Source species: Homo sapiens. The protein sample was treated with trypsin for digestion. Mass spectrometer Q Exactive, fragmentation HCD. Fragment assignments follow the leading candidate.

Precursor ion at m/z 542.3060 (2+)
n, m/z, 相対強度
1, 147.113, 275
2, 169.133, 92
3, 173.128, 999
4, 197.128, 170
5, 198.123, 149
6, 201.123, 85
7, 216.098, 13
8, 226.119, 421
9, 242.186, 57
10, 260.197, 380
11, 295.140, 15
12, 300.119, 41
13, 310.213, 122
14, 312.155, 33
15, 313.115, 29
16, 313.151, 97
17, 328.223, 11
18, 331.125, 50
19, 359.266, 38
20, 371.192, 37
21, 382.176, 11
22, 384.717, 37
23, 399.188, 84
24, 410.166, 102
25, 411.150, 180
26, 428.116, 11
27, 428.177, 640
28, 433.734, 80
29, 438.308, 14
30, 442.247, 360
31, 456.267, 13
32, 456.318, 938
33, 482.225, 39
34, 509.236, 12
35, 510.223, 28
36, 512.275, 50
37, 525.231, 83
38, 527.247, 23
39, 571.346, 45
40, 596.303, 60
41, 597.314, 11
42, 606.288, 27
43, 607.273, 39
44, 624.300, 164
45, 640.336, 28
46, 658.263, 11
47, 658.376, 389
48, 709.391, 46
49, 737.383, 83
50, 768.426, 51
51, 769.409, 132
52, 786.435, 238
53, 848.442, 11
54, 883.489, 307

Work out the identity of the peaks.
147.113 = y1; 260.197 = y2; 359.266 = y3; 456.318 = y4; 571.346 = y5; 658.376 = y6; 786.435 = y7; 883.489 = y8; 442.247 = y8 2+; 201.123 = b2; 242.186 = y2-H2O; 438.308 = y4-H2O; 768.426 = y7-H2O; 769.409 = y7-NH3; 384.717 = y7-H2O 2+; 433.734 = y8-NH3 2+; 173.128 = a2; 169.133 = int. PV-CO; 197.128 = int. PV; 198.123 = int. PQ-CO; 216.098 = int. QS; 226.119 = int. PQ; 295.140 = int. PQS-H2O; 300.119 = int. SDP; 310.213 = int. PVL; 312.155 = int. DPV; 313.115 = int. QSD-H2O; 313.151 = int. PQS; 331.125 = int. QSD; 399.188 = int. SDPV; 428.177 = int. PQSD; 525.231 = int. PQSDP; 624.300 = int. PQSDPV

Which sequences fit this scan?
SLPQSDPVLK
Confidence: very high